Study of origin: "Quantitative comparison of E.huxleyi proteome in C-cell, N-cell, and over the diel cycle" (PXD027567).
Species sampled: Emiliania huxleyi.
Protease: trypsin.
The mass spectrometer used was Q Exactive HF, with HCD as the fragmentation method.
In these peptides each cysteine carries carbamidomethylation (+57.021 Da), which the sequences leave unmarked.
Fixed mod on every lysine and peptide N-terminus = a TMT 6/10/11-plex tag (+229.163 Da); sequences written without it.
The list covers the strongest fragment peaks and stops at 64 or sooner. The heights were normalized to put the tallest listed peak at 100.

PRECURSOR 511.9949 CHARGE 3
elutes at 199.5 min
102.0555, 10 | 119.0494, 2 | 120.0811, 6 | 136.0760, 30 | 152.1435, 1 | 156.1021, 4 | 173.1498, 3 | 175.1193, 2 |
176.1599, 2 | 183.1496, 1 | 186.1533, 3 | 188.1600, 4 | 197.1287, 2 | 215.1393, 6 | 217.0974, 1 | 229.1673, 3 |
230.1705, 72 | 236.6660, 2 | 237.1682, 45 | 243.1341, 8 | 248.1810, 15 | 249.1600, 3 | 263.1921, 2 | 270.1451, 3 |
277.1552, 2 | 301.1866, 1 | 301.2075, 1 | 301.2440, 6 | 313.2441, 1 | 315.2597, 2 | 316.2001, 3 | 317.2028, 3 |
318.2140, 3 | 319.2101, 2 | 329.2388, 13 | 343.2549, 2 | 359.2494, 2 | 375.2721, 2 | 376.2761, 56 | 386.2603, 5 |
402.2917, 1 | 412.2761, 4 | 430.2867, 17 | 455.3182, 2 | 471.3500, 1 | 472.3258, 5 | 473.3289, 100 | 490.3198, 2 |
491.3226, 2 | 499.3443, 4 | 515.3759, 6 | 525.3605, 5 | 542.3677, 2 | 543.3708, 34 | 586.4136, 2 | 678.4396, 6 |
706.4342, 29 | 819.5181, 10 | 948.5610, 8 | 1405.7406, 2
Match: VTLYLELPK
Conf.: secure, 99%
Modified residues: only the fixed ones; Molecular formula: C68[13C]8H126N12[15N]2O18; Theoretical neutral mass: 1532.9584 Da; Precursor error: +2.9 ppm; Source protein: Ribosomal protein L19 (rpl19, Q4G3E5); Order not fixed by the main ion series: none
What each peak is: imm E = 102.0555 | imm Y = 136.0760 | TL-H2O internal = 197.1287 | TL internal = 215.1393 | whole tag = 230.1705 | y2++ = 237.1682 | LE internal = 243.1341 | LY-CO internal = 249.1600 | LY internal = 277.1552 | a1 = 301.2440 | b1 = 329.2388 | y1-NH3 = 359.2494 | y1 = 376.2761 | a2 = 402.2917 | b2-H2O = 412.2761 | b2 = 430.2867 | y2-H2O = 455.3182 | y2 = 473.3289 | a3 = 515.3759 | b3-H2O = 525.3605 | b3 = 543.3708 | y3 = 586.4136 | a4 = 678.4396 | b4 = 706.4342 | b5 = 819.5181 | b6 = 948.5610